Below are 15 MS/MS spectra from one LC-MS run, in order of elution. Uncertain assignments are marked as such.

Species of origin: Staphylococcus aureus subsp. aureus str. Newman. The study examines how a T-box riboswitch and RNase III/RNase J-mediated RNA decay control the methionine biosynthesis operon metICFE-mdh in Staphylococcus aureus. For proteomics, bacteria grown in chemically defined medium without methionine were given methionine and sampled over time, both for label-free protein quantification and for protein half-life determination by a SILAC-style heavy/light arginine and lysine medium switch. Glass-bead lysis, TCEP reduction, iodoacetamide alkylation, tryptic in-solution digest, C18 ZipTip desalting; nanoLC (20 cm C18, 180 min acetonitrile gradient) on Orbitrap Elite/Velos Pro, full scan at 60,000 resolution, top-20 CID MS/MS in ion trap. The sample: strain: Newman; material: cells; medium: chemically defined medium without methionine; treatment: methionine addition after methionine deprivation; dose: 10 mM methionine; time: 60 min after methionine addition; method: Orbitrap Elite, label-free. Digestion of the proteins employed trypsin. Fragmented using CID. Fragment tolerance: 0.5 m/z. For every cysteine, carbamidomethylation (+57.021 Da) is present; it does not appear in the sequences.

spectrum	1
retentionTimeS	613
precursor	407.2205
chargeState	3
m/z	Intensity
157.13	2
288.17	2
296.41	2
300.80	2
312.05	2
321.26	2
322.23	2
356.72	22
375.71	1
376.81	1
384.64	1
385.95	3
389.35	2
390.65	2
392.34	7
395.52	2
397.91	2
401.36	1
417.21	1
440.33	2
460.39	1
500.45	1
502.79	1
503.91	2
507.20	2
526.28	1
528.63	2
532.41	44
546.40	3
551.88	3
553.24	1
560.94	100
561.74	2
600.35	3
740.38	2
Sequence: VGGSAQINAM[Oxidation]KK, probability 0.90
PTMs: oxidation on M10
Molecular formula: C50H90N16O17S
Backbone bonds with an ion: 2 of 11
Fragment matches:
m/z 157.13: b2
m/z 532.41: y10(2+)
m/z 551.88: y11-H2O(2+)
m/z 560.94: y11(2+)

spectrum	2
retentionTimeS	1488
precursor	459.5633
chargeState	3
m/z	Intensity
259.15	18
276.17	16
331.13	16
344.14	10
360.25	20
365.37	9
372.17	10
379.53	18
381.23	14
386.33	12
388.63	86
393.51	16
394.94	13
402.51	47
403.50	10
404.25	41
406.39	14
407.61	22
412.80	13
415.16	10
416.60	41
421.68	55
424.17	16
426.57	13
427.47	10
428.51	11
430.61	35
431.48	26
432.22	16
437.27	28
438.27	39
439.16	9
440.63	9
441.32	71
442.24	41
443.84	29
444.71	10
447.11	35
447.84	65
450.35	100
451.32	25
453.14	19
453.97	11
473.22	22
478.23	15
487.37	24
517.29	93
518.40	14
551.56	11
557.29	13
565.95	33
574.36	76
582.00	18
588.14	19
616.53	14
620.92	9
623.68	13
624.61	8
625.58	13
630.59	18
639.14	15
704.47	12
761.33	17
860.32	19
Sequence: SDGREDTVLQTR, probability 0.99
PTMs: none
Molecular formula: C54H93N19O23
Backbone bonds with an ion: 6 of 11
Fragment matches:
m/z 259.15: y2-NH3 or y4(2+)
m/z 276.17: y2
m/z 381.23: b7(2+)
m/z 404.25: y3
m/z 416.60: y7(2+)
m/z 430.61: b8(2+) or y11(3+)
m/z 487.37: b9(2+)
m/z 517.29: y4
m/z 518.40: y4 M+1
m/z 551.56: b10(2+)
m/z 588.14: y10(2+)
m/z 616.53: y5
m/z 761.33: b7
m/z 860.32: b8

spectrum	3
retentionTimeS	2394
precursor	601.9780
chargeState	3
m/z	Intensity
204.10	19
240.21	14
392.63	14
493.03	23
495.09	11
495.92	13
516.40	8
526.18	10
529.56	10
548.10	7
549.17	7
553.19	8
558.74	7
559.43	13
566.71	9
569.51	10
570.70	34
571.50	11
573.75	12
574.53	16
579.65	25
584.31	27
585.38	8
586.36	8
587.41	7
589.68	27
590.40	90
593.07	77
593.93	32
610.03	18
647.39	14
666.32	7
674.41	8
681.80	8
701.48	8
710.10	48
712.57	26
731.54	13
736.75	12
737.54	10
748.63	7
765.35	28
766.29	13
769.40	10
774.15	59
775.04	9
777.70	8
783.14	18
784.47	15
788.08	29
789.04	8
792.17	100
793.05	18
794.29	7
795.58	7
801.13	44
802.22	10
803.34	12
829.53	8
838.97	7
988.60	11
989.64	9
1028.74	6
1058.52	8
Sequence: EKQSLAYSIHSQIDGK, probability 0.99
PTMs: none
Molecular formula: C78H126N22O27
Backbone bonds with an ion: 9 of 15
Fragment matches:
m/z 204.10: y2
m/z 240.21: b2-H2O
m/z 493.03: y9(2+)
m/z 516.40: y14(3+)
m/z 574.53: y10(2+)
m/z 579.65: b10(2+)
m/z 586.36: b5
m/z 610.03: y11(2+)
m/z 647.39: y6
m/z 666.32: y12(2+)
m/z 710.10: y13(2+)
m/z 774.15: y14(2+)
m/z 784.47: y7
m/z 792.17: b14-H2O(2+)
m/z 801.13: b14(2+)
m/z 803.34: b7-NH3

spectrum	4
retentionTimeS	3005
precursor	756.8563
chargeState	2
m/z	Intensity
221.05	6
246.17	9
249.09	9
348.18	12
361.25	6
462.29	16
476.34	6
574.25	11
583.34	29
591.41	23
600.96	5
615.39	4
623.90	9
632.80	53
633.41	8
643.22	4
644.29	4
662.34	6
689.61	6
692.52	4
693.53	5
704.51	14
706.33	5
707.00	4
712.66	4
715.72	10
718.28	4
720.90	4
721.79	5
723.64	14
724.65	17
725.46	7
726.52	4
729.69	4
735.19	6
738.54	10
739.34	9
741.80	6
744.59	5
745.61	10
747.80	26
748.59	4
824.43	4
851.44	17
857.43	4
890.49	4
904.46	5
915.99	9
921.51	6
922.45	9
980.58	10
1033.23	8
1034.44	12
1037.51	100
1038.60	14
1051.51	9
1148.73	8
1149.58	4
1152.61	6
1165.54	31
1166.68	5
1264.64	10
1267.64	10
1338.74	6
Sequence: TFVQGEM[Oxidation]IETDAR, probability 0.99
PTMs: oxidation on M7
Molecular formula: C63H101N17O24S
Backbone bonds with an ion: 12 of 12
Fragment matches:
m/z 246.17: y2
m/z 249.09: b2
m/z 348.18: b3
m/z 361.25: y3
m/z 462.29: y4
m/z 476.34: b4
m/z 574.25: y5-NH3 or y10-H2O(2+)
m/z 583.34: y10(2+)
m/z 591.41: y5
m/z 623.90: y11-H2O(2+)
m/z 632.80: y11(2+)
m/z 644.29: b6-H2O
m/z 662.34: b6
m/z 704.51: y6
m/z 706.33: y12(2+)
m/z 747.80: prec-H2O(2+)
m/z 851.44: y7
m/z 904.46: b8-H2O
m/z 922.45: b8
m/z 980.58: y8
m/z 1034.44: b9-NH3
m/z 1037.51: y9
m/z 1038.60: y9 M+1
m/z 1051.51: b9
m/z 1152.61: b10
m/z 1165.54: y10
m/z 1166.68: y10 M+1
m/z 1264.64: y11
m/z 1267.64: b11
m/z 1338.74: b12

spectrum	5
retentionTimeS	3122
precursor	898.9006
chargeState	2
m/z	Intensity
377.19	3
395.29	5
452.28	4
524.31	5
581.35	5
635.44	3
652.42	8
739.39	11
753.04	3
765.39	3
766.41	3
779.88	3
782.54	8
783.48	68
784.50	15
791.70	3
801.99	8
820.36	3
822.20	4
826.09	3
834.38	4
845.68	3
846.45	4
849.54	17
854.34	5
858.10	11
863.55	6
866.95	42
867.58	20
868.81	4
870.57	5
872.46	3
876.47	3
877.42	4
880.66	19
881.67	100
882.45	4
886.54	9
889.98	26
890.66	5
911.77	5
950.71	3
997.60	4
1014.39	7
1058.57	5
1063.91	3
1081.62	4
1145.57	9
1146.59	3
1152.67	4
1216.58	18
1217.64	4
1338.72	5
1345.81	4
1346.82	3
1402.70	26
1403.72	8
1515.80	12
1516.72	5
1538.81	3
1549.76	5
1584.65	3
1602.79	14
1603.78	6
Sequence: GHSLGEAMQM[Oxidation]SQEFTK, probability 0.99
PTMs: oxidation on M10
Molecular formula: C74H117N21O27S2
Backbone bonds with an ion: 10 of 15
Fragment matches:
m/z 452.28: b5
m/z 524.31: y4
m/z 581.35: b6
m/z 635.44: y5-NH3
m/z 739.39: y6
m/z 765.39: b8-H2O
m/z 783.48: b8
m/z 784.50: b8 M+1
m/z 801.99: y14(2+)
m/z 870.57: y15(2+)
m/z 886.54: y7
m/z 889.98: prec-H2O(2+)
m/z 997.60: y8-NH3
m/z 1058.57: b10
m/z 1145.57: y9 or b11
m/z 1216.58: y10
m/z 1217.64: y10 M+1
m/z 1345.81: y11
m/z 1346.82: y11 M+1
m/z 1402.70: y12 or b13
m/z 1515.80: y13
m/z 1516.72: y13 M+1
m/z 1549.76: b14
m/z 1602.79: y14
m/z 1603.78: y14 M+1

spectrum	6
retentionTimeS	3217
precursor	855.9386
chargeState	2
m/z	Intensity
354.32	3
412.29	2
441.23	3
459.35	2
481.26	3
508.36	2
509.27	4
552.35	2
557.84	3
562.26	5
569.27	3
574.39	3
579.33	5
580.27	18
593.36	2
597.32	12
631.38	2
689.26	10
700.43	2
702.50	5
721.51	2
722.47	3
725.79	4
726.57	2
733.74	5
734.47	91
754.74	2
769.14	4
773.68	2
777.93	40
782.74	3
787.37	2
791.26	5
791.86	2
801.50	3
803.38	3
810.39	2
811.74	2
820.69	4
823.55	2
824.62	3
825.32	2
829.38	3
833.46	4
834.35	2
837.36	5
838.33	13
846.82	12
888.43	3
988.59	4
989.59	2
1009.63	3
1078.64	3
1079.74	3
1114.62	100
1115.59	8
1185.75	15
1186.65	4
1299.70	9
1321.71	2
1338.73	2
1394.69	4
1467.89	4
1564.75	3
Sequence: GVSPANAPESVQDAAAVK, probability 0.99
PTMs: none
Molecular formula: C72H119N21O27
Backbone bonds with an ion: 12 of 17
Fragment matches:
m/z 412.29: b5
m/z 441.23: y5-H2O
m/z 459.35: y5
m/z 508.36: b6-H2O
m/z 557.84: y11(2+)
m/z 569.27: a7
m/z 574.39: y6
m/z 579.33: b7-H2O
m/z 580.27: b7-NH3
m/z 593.36: y12(2+)
m/z 597.32: b7
m/z 702.50: y7
m/z 734.47: y15(2+)
m/z 777.93: y16(2+)
m/z 801.50: y8
m/z 823.55: b9
m/z 846.82: prec-H2O(2+)
m/z 888.43: y9
m/z 1009.63: b11
m/z 1114.62: y11
m/z 1115.59: y11 M+1
m/z 1185.75: y12
m/z 1186.65: y12 M+1
m/z 1299.70: y13
m/z 1394.69: b15
m/z 1467.89: y15
m/z 1564.75: b17

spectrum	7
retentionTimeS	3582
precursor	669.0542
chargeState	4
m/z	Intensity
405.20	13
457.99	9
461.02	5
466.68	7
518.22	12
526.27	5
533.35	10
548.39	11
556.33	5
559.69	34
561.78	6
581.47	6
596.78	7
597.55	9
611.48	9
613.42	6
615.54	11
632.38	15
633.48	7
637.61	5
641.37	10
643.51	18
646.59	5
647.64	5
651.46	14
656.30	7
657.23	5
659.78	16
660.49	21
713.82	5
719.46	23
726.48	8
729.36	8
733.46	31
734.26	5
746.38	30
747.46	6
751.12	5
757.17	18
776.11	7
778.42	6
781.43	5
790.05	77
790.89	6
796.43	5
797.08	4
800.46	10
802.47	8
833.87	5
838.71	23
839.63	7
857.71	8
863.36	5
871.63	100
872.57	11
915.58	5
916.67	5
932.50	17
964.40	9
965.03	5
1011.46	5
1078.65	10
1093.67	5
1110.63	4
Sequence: NHCAYPNHAPTSDIYWNNIETR, probability 0.99
PTMs: only the fixed ones
Molecular formula: C116H165N35O37S
Backbone bonds with an ion: 8 of 21
Fragment matches:
m/z 405.20: y3
m/z 518.22: y4
m/z 533.35: b9(2+)
m/z 548.39: y8(2+)
m/z 632.38: y5
m/z 633.48: y5 M+1
m/z 643.51: b16(3+)
m/z 719.46: b18(3+)
m/z 729.36: y6-NH3
m/z 733.46: b13(2+)
m/z 746.38: y6
m/z 747.46: y6 M+1
m/z 757.17: b19(3+)
m/z 790.05: b14(2+)
m/z 871.63: b15(2+)
m/z 932.50: y7
m/z 964.40: b16(2+)
m/z 1078.65: b18(2+)

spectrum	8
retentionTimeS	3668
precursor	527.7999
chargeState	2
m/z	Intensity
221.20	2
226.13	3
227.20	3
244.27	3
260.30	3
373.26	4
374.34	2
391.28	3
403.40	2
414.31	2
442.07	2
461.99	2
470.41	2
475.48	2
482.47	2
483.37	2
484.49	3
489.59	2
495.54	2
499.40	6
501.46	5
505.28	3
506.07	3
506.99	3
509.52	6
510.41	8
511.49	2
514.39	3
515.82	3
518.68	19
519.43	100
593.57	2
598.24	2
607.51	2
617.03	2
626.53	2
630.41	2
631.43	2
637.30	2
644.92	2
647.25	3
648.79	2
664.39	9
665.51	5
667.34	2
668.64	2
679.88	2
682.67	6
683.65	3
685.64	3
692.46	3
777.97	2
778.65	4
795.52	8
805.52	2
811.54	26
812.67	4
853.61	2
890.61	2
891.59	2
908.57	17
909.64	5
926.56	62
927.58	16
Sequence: KDFYQLLK, probability 0.99
PTMs: none
Molecular formula: C51H79N11O13
Backbone bonds with an ion: 6 of 7
Fragment matches:
m/z 226.13: b2-H2O
m/z 227.20: b2-NH3
m/z 244.27: b2
m/z 260.30: y2
m/z 391.28: b3
m/z 501.46: y4
m/z 518.68: prec-H2O(2+)
m/z 664.39: y5 or b5-H2O
m/z 795.52: b6
m/z 811.54: y6
m/z 812.67: y6 M+1
m/z 890.61: b7-H2O
m/z 908.57: b7
m/z 926.56: y7
m/z 927.58: y7 M+1

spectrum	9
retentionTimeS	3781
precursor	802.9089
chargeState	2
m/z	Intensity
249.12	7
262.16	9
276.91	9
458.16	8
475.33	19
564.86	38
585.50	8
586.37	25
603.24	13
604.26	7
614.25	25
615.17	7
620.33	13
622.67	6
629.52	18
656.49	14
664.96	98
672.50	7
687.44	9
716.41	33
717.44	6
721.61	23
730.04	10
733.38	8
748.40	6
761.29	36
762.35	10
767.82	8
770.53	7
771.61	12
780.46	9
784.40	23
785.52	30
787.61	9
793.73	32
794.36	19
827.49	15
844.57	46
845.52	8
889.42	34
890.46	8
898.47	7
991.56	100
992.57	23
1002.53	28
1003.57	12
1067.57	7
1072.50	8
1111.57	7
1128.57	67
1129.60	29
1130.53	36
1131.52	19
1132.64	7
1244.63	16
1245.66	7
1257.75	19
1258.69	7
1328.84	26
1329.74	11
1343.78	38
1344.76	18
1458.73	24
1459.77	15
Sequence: YLAEHFQLQNVDK, probability 0.99
PTMs: none
Molecular formula: C73H109N19O22
Backbone bonds with an ion: 12 of 12
Fragment matches:
m/z 249.12: a2
m/z 262.16: y2
m/z 458.16: y4-NH3
m/z 475.33: y4
m/z 564.86: y9(2+)
m/z 585.50: y5-H2O
m/z 586.37: a5 or y5-NH3
m/z 603.24: y5
m/z 614.25: b5
m/z 615.17: b5 M+1
m/z 629.52: y10(2+)
m/z 664.96: y11(2+)
m/z 672.50: b11(2+)
m/z 716.41: y6
m/z 717.44: y6 M+1
m/z 721.61: y12(2+)
m/z 730.04: b12(2+)
m/z 733.38: a6
m/z 761.29: b6
m/z 762.35: b6 M+1
m/z 793.73: prec-H2O(2+)
m/z 827.49: y7-NH3
m/z 844.57: y7
m/z 845.52: y7 M+1
m/z 889.42: b7
m/z 890.46: b7 M+1
m/z 991.56: y8
m/z 992.57: y8 M+1
m/z 1002.53: b8
m/z 1003.57: b8 M+1
m/z 1111.57: y9-NH3
m/z 1128.57: y9
m/z 1129.60: y9 M+1
m/z 1130.53: b9
m/z 1131.52: b9 M+1
m/z 1244.63: b10
m/z 1245.66: b10 M+1
m/z 1257.75: y10
m/z 1258.69: y10 M+1
m/z 1328.84: y11
m/z 1329.74: y11 M+1
m/z 1343.78: b11
m/z 1344.76: b11 M+1
m/z 1458.73: b12
m/z 1459.77: b12 M+1

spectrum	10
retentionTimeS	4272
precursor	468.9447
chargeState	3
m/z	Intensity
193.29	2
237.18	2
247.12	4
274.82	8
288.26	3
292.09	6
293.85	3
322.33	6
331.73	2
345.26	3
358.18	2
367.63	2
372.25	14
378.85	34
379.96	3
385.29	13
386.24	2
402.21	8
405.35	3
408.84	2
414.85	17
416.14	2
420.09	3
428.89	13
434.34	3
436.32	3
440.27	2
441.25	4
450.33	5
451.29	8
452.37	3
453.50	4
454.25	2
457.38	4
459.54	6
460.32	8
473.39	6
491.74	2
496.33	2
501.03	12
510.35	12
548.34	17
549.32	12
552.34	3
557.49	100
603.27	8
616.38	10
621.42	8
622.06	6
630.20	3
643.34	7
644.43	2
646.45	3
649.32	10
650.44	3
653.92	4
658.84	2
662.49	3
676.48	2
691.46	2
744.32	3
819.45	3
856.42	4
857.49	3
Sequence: YKLEDLGLGLRK, probability 0.99
PTMs: none
Molecular formula: C64H109N17O18
Backbone bonds with an ion: 8 of 11
Fragment matches:
m/z 292.09: b2
m/z 372.25: y10(3+)
m/z 378.85: y7(2+)
m/z 405.35: b3
m/z 414.85: y11(3+)
m/z 416.14: y3
m/z 473.39: y4
m/z 501.03: y9(2+)
m/z 548.34: y10-H2O(2+)
m/z 557.49: y10(2+)
m/z 643.34: y6
m/z 644.43: y6 M+1
m/z 649.32: b5
m/z 650.44: b5 M+1
m/z 819.45: b7

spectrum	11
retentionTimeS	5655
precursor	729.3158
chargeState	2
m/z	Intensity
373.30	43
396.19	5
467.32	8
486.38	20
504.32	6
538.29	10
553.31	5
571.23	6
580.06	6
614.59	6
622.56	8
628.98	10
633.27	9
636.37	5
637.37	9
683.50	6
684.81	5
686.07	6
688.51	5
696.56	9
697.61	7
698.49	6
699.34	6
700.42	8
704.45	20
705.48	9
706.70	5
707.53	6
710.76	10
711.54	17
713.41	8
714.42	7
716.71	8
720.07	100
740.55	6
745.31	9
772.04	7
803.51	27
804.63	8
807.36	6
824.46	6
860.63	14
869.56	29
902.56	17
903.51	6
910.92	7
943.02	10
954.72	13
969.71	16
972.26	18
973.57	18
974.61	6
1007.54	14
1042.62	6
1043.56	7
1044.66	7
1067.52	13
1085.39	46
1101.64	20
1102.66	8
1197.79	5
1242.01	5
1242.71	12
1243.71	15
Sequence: GM[Oxidation]DMFDCVLPTR, probability 0.60; else GMDM[Oxidation]FDCVLPTR, probability 0.40
The fragments leave the site open.
Fragment matches (best match):
m/z 373.30: y3
m/z 486.38: y4
m/z 504.32: y8(2+)
m/z 713.41: b6
m/z 720.07: prec-H2O(2+)
m/z 745.31: y6
m/z 972.26: b8
m/z 1007.54: y8
m/z 1067.52: b9-H2O
m/z 1085.39: b9

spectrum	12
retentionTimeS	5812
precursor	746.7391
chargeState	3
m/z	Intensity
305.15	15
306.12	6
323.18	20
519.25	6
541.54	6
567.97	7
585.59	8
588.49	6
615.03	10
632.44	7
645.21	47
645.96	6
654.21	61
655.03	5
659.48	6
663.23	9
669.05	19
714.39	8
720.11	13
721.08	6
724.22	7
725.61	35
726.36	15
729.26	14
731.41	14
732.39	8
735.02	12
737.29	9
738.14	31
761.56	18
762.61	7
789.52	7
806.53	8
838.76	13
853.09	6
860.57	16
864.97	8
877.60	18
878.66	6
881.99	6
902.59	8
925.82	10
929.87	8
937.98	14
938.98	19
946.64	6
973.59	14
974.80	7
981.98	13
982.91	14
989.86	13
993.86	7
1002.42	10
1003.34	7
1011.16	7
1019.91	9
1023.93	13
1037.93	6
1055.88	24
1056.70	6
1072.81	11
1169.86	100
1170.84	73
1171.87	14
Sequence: KM[Oxidation]LSEIAISDEKAFAQLVTK, probability 0.99
PTMs: oxidation on M2
Molecular formula: C99H168N24O32S
Backbone bonds with an ion: 11 of 19
Fragment matches:
m/z 567.97: y10(2+)
m/z 659.48: y6
m/z 669.05: y12(2+)
m/z 725.61: y13(2+)
m/z 806.53: y7
m/z 860.57: y8-NH3
m/z 877.60: y8
m/z 878.66: y8 M+1
m/z 881.99: y16(2+)
m/z 902.59: b8
m/z 925.82: y17(2+)
m/z 946.64: b17(2+)
m/z 981.98: y18(2+)
m/z 1055.88: y19(2+)

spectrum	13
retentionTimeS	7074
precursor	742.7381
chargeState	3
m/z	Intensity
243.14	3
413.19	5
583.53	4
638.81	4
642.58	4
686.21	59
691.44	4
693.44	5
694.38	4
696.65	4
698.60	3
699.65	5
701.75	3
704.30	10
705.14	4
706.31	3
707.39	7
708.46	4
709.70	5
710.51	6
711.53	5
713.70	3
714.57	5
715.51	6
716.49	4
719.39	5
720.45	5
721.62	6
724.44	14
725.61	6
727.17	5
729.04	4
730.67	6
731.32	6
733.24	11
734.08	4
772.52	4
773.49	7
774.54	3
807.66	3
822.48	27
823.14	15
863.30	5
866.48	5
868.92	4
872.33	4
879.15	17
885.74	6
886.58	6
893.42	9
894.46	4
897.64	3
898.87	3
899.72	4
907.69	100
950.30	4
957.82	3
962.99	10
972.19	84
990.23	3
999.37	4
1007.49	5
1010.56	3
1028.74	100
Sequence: AVIEGIFDIDESKDAIHILK, probability 0.90
PTMs: none
Molecular formula: C101H164N24O32
Backbone bonds with an ion: 6 of 19
Fragment matches:
m/z 413.19: b4
m/z 686.21: y18(3+)
m/z 691.44: y12(2+)
m/z 822.48: y14(2+)
m/z 879.15: y15(2+)
m/z 907.69: y16(2+)
m/z 962.99: y17-H2O(2+)
m/z 972.19: y17(2+)
m/z 1028.74: y18(2+)

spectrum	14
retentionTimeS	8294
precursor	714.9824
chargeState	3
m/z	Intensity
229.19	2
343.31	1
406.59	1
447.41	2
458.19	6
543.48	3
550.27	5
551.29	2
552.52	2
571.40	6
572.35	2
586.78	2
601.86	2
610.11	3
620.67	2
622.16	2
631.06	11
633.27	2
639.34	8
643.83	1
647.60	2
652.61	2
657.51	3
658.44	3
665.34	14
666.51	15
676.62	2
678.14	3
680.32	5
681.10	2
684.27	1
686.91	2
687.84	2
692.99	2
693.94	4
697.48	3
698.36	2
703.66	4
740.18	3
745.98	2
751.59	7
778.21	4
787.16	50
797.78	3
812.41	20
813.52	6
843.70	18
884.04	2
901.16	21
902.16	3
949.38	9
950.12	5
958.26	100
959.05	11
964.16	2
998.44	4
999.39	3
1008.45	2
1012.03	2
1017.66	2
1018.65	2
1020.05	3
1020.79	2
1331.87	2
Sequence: DINDIAM[Oxidation]DLKDAFDENCK, probability 0.99
PTMs: oxidation on M7
Molecular formula: C88H139N23O35S2
Backbone bonds with an ion: 11 of 17
Fragment matches:
m/z 229.19: b2
m/z 458.19: b4
m/z 550.27: y4
m/z 551.29: y4 M+1
m/z 571.40: b5
m/z 572.35: b5 M+1
m/z 631.06: b11(2+)
m/z 639.34: y16(3+)
m/z 657.51: b12-H2O(2+)
m/z 665.34: y5
m/z 666.51: b12(2+)
m/z 678.14: y11(2+)
m/z 740.18: b13(2+)
m/z 751.59: y12(2+)
m/z 787.16: y13(2+)
m/z 812.41: y6
m/z 813.52: y6 M+1
m/z 843.70: y14(2+)
m/z 901.16: y15(2+)
m/z 949.38: y16-NH3(2+) or y16-H2O(2+)
m/z 958.26: y16(2+)
m/z 998.44: y8
m/z 999.39: y8 M+1

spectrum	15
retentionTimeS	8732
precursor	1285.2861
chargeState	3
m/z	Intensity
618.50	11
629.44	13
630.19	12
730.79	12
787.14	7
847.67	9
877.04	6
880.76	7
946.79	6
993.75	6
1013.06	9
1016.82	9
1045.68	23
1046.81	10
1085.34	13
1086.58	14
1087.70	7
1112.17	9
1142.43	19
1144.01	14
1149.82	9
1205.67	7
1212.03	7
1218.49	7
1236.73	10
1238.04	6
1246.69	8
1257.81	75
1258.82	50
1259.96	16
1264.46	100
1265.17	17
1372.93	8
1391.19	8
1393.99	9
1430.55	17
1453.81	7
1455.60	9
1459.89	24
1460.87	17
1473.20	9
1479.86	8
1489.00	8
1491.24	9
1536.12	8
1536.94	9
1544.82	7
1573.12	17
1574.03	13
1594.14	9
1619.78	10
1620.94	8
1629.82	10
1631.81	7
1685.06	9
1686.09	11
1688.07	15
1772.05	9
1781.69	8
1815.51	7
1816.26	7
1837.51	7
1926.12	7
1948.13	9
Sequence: M[Oxidation]FDQLDIVEERYEQLNELLSDPDVVNDSDKLR, probability 0.90
PTMs: oxidation on M1
Molecular formula: C165H261N43O61S
Backbone bonds with an ion: 13 of 31
Fragment matches:
m/z 618.50: y5
m/z 629.44: y11(2+)
m/z 730.79: y13(2+)
m/z 787.14: y14(2+)
m/z 847.67: y7
m/z 946.79: y8
m/z 1045.68: y9
m/z 1046.81: y9 M+1
m/z 1085.34: b17(2+)
m/z 1236.73: b10
m/z 1257.81: y11
m/z 1258.82: y11 M+1
m/z 1372.93: y12
m/z 1459.89: y13
m/z 1460.87: y13 M+1
m/z 1536.12: y26-H2O(2+)
m/z 1544.82: y26(2+)
m/z 1685.06: b13
m/z 1686.09: y15
m/z 1926.12: b15